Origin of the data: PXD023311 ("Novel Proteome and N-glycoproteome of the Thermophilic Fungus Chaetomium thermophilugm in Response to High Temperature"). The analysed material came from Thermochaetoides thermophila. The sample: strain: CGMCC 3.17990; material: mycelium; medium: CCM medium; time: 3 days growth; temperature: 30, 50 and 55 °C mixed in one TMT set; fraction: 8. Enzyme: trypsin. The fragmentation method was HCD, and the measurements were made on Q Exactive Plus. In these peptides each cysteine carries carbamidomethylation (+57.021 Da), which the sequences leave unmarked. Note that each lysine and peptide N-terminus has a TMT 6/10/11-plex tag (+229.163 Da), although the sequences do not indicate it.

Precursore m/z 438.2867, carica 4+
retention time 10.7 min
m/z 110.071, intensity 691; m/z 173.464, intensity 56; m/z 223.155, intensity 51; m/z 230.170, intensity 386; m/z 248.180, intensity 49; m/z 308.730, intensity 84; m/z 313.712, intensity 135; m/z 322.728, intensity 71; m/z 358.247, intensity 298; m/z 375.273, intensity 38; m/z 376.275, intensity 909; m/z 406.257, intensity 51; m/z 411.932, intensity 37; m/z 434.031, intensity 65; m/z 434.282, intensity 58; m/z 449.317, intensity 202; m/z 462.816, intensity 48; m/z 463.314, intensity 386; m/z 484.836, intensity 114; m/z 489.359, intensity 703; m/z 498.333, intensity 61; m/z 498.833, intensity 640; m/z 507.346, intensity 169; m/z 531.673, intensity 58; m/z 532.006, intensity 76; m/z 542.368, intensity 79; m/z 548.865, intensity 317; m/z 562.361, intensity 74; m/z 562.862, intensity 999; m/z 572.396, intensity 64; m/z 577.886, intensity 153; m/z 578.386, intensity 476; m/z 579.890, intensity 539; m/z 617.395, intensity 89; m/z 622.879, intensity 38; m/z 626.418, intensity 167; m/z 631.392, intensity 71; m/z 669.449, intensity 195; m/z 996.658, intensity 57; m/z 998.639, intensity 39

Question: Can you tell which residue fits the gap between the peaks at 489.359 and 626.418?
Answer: Between the peaks lies a gap of 137.059, matching histidine (H), for which the residue mass is 137.059.

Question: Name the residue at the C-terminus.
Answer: K = lysine.

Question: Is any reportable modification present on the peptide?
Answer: No modifications to list.

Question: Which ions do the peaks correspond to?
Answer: 376.275 is y1 +K; 489.359 is y2 +I; 626.418 is y3 +H; 313.712 is y3^2+; 358.247 is b2^2+ +QK; 463.314 is b4^2+ +PI; 996.658 is b5 +A; 498.833 is b5^2+; 562.862 is b6^2+ +Q; 631.392 is b7^2+ +H; 622.879 is b7-NH3^2+; 434.031 is parent-NH3^4+; 110.071 is imm H; 230.170 is intact tag; 434.282 is parent-NH3^4+ iso1

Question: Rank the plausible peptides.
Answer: QKPIAQHIK (0.99)

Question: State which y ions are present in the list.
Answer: y1, y2 and y3.